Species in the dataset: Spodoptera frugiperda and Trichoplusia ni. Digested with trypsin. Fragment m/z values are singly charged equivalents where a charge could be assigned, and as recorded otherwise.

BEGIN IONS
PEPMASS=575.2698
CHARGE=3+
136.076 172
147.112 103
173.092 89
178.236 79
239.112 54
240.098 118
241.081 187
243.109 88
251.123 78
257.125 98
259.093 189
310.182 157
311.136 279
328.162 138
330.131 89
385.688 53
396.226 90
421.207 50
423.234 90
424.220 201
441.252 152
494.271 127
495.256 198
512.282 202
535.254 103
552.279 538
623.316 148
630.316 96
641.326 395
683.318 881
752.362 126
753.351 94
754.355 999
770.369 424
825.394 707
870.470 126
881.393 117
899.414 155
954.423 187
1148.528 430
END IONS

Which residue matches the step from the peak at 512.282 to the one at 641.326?
Here the gap is 129.044, a match for glutamate (E) with its residue mass of 129.043.

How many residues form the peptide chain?
15 amino acid residues.

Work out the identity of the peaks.
147.11 is y1 +K | 552.28 is y4 +NQY | 683.32 is y5 +M | 754.36 is y6 +A | 825.39 is y7 +A | 257.13 is b2 +QQ | 328.16 is b3 +A | 441.25 is b4 +L | 512.28 is b5 +A | 641.33 is b6 +E | 770.37 is b7 +E | 899.41 is b8 +E | 421.21 is y3-NH3 | 535.25 is y4-NH3 | 239.11 is b2-H2O | 240.10 is b2-NH3 | 311.14 is b3-NH3 | 423.23 is b4-H2O | 424.22 is b4-NH3 | 494.27 is b5-H2O | 495.26 is b5-NH3 | 623.32 is b6-H2O | 752.36 is b7-H2O | 753.35 is b7-NH3 | 881.39 is b8-H2O | 241.08 is internal-EE-H2O | 243.11 is internal-NQ | 259.09 is internal-EE | 330.13 is internal-AEE | 136.08 is imm(Y)

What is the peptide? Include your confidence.
QQALAEEEAAMNQYK
Estimated probability: 0.99
Alternatives: none found

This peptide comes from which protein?
Phosphatidylinositol-binding clathrin assembly protein LAP isoform X1 (LOC118278249, A0A9R0DHF3, Spodoptera frugiperda), residues 362 to 376 (shared; other genes: 2).

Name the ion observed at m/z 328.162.
m/z 328.162 is identified as b3, representing the first 3 residues (QQA), charge 1+.

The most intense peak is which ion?
The ion y6 accounts for m/z 754.355: the last 6 residues (AMNQYK), charge 1+.

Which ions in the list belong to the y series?
y1, y4, y5, y6 and y7.